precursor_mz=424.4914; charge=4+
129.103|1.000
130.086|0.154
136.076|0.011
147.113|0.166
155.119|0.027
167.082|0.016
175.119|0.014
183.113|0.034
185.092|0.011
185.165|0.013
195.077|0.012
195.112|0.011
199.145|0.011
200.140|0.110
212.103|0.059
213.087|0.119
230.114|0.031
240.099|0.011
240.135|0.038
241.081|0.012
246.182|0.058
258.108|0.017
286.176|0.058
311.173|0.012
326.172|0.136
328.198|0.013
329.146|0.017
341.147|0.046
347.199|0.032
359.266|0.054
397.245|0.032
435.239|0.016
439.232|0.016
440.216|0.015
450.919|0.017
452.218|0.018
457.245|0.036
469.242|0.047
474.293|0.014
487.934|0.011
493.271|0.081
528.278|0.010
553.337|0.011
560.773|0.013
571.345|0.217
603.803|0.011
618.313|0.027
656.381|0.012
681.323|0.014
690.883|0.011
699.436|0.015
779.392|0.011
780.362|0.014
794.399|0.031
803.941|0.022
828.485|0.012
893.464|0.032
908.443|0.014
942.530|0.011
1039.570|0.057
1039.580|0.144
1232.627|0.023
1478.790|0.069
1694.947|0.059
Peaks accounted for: 147.11 y1 +K; 246.18 y2 +V; 359.27 y3 +L; 474.29 y4 +D; 571.35 y5 +P; 286.18 y5(2+); 699.44 y6 +K; 828.49 y7 +E; 942.53 y8 +N; 1039.58 y9 +P; 347.20 y9(3+); 200.14 b2 +AK; 328.20 b3 +Q; 457.25 b4 +E; 528.28 b5 +A; 129.10 y1-18; 130.09 y1-17; 553.34 y5-18; 1478.79 y13-17; 803.94 y14-17(2+); 183.11 b2-17; 311.17 b3-17; 439.23 b4-18; 440.22 b4-17; 1694.95 prec; 326.17 PDL internal; 329.15 QEA internal; 341.15 PNE internal; 469.24 KPNE internal; 681.32 PNEKPD internal
What it could be:
1. AKQEAKPNEKPDLVK [confident, 99%]
Modified residues: none; Elemental formula: C74H127N21O24; Theoretical neutral mass: 1693.9363 Da; Explained intensity: 76%; Bonds covered: 13 of 14; From protein: 40S ribosomal protein S15 (BJF96_g7752, A0A2J8ES41); Protein positions: 71-85; Species: Verticillium dahliae; Measured neutral mass: 1693.936 Da

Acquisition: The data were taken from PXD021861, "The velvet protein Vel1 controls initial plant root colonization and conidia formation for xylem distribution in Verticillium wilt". The sample comes from Verticillium dahliae JR2. Experimental condition: strain: JR2; material: mycelium; medium: potato dextrose medium; time: 72 h growth; extract: GFP-Trap affinity pull-down. Digest: trypsin. MS/MS acquired on Q Exactive HF. Fragment peaks have been charge-reduced to 1+ wherever their charge could be determined.